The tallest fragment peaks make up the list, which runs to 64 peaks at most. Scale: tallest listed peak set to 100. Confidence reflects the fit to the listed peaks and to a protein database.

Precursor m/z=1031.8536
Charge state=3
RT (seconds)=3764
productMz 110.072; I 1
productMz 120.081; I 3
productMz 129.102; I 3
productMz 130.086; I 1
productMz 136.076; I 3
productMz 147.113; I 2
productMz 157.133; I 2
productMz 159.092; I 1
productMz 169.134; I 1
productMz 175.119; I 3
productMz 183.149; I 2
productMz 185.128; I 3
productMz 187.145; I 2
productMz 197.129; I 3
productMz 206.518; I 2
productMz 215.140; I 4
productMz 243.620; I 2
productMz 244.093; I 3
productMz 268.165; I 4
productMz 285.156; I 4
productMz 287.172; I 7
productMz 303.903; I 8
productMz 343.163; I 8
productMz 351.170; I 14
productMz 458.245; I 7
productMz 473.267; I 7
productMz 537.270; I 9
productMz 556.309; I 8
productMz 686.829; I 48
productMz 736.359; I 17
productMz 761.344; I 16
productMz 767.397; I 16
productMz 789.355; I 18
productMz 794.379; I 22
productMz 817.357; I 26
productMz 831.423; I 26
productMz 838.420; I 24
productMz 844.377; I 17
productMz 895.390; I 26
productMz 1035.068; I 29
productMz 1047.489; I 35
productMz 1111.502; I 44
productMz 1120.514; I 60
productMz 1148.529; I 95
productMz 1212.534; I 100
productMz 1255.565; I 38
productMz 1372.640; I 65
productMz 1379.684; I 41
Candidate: ALSQGVQATLC[+57.0215]NEVLIALTSETEQSVGM[+15.9949]K
Est. probability: 90%
Other candidates: n/a
Molecular formula: C129H221N35O48S2 | Calculated mass: 3092.5370 Da | Error: +0.6 ppm | From protein: TOG domain-containing protein (PPAR00522_LOCUS16125, A0A7S0VCH6) | Precursor neutral mass: 3092.539 Da | Order not shown by the fragments: A1-L2, S3-V6, Q7-E13, V14-L18, S20-T22, E23-Q24, S25-V26, G27-M28
What each peak is: y(1)-H2O (129.102), y(1)-NH3 (130.086), y(1) (147.113), a(2) (157.133), b(2) (185.128), int(QGV) (285.156), y(3)-CH4SO (287.172), int(NEV) (343.163), y(3) (351.170), y(5) (537.270), b(6) (556.309), y(7) (794.379), y(8)-CH4SO (831.423), y(10)-CH4SO (1047.489), y(10) (1111.502), y(11) (1212.534), b(13) (1372.640)

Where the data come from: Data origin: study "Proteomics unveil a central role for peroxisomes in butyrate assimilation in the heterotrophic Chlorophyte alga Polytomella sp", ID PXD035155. Material from Polytomella sp. SAG 198.80 was analysed. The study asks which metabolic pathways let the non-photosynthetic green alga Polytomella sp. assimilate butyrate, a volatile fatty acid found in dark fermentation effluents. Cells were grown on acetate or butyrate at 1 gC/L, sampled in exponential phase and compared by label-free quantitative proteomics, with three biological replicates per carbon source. Sample conditions: strain: SAG 198.80; material: cells; medium: HAP medium with acetate (1 gC/L); time: exponential growth phase. Proteins were subjected to digestion with trypsin. The spectra were recorded on Q Exactive HF.